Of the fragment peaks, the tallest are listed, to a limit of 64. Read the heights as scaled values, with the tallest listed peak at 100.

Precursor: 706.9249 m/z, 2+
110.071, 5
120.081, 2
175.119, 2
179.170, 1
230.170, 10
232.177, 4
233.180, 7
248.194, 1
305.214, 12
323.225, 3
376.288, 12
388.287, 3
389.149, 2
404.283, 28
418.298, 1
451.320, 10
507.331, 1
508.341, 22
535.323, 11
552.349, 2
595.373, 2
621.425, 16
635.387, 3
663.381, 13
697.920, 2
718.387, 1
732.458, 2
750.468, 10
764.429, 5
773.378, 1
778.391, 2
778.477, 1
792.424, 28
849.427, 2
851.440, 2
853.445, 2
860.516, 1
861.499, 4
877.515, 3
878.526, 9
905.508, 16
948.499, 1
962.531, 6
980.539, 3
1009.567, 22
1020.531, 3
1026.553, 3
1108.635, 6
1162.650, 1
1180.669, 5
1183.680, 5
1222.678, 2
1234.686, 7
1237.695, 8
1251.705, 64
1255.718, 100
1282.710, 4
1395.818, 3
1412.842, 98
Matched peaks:
451.320: y1 +K[+304.2071]
508.341: y2 +G
621.425: y3 +L
750.468: y4 +E
878.526: y5 +Q
1009.567: y6 +M
404.283: b1 +[+304.2071]-V
535.323: b2 +M
663.381: b3 +Q
792.424: b4 +E
905.508: b5 +L
962.531: b6 +G
732.458: y4-H2O
860.516: y5-H2O
861.499: y5-NH3
376.288: a1
507.331: a2
635.387: a3
764.429: a4
877.515: a5
697.920: prec-H2O++
1412.842: prec
389.149: internal MQE
305.214: tag ion
Top candidate: [+304.2071]-VMQELGK[+304.2071]
How sure: almost certain
Other possibilities: none in contention
Error: -0.1 ppm; Backbone bonds with an ion: 6 of 6; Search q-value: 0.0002; Protein: FERRY endosomal RAB5 effector complex subunit 3 (Ferry3, D4A770); Species: Rattus norvegicus; Stretches of unproven order: none

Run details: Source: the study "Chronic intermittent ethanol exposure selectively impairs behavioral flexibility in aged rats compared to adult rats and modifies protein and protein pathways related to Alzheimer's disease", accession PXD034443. Organism of origin: Rattus norvegicus. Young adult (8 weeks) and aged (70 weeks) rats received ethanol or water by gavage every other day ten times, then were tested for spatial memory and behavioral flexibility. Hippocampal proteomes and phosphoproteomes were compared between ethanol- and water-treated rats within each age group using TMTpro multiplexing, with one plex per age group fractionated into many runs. The sample: material: hippocampus; time: aged (70 weeks old at start); tmt mix: ethanol gavage and water gavage rats; fraction: 8. For digestion, trypsin was used. The instrument used was Q Exactive HF.